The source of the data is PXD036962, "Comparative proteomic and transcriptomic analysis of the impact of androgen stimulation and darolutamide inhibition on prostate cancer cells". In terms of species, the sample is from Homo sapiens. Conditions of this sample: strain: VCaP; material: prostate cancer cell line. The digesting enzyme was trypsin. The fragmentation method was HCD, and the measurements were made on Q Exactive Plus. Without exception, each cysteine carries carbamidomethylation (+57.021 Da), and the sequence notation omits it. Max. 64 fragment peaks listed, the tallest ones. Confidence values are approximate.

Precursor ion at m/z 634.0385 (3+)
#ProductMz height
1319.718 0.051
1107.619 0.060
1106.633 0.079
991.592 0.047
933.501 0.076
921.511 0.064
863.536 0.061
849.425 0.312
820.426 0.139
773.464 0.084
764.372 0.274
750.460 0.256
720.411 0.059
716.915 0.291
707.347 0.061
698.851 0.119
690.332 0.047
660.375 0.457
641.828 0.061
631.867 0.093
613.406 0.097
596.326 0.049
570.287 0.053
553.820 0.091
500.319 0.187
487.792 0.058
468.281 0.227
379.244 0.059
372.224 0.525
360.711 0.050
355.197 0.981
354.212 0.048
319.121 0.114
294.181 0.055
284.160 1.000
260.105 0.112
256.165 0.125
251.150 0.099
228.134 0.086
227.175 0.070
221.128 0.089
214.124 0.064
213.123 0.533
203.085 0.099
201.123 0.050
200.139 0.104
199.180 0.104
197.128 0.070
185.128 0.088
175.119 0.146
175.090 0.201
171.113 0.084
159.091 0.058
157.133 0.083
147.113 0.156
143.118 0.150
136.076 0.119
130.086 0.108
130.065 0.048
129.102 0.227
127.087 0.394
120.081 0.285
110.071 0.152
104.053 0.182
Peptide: (fo)-LAAAILGGVDQIHIKPGAK
Est. probability: 90%
Also possible: -
Elemental formula: C86H146N24O24
Precursor mass error: -0.3 ppm
Matched intensity: 66%
Backbone bonds with an ion: 13 of 18
Precursor neutral mass: 1899.094 Da
Ion assignments: 284.16 b3, 355.20 b4, 213.12 b2, 372.22 y4, 660.38 y13²⁺, 716.92 y14²⁺, 750.46 y7, 129.10 y1-H2O, 468.28 b5, 500.32 y5, 147.11 y1, 110.07 imm H, 143.12 int(LG-CO), 256.17 a3, 130.09 y1-NH3, 199.18 int(IL-CO), 200.14 y2-H2O, 251.15 int(IH), 613.41 y6, 631.87 y12²⁺, 553.82 y10²⁺, 185.13 a2, 228.13 int(LGG), 773.46 y15²⁺, 171.11 int(LG), 1106.63 y10, 227.18 int(IL), 214.12 b2 M+1, 863.54 y8, 379.24 int(HIK), 487.79 y9-NH3²⁺, 201.12 y2-NH3, 354.21 y4-H2O